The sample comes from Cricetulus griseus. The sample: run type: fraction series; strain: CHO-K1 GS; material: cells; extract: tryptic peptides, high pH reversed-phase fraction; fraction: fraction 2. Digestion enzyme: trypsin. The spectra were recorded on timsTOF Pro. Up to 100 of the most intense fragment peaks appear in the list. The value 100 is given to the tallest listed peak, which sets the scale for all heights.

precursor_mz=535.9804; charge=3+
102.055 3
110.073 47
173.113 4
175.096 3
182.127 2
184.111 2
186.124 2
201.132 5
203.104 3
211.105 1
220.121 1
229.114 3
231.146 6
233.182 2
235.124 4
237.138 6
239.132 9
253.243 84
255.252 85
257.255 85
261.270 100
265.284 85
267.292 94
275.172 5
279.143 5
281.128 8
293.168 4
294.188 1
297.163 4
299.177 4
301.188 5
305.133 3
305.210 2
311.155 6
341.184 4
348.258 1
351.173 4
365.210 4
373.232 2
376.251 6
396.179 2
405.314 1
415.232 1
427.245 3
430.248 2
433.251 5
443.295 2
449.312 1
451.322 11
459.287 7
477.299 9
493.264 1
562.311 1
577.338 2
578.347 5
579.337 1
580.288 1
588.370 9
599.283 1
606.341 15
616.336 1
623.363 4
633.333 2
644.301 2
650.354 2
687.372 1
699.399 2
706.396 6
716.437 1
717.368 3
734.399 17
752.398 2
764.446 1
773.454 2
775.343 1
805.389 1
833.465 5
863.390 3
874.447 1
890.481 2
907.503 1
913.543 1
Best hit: [TMTpro]-ATEQVGQHK[TMTpro]
Match confidence: 95%
Could also be: none close
Error: +3.9 ppm
Share of listed intensity explained: 17%
Bonds covered: 8 of 8
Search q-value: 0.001
Observed mass: 1604.919 Da
Cleavage: one end was not made by the enzyme
Explained peaks: 451.322 is y1 | 588.370 is y2 | 716.437 is y3 | 773.454 is y4 | 376.251 is b1 | 477.299 is b2 | 606.341 is b3 | 734.399 is b4 | 833.465 is b5 | 890.481 is b6 | 459.287 is b2-H2O | 717.368 is b4-NH3 | 348.258 is a1 | 578.347 is a3 | 102.055 is imm E | 110.073 is imm H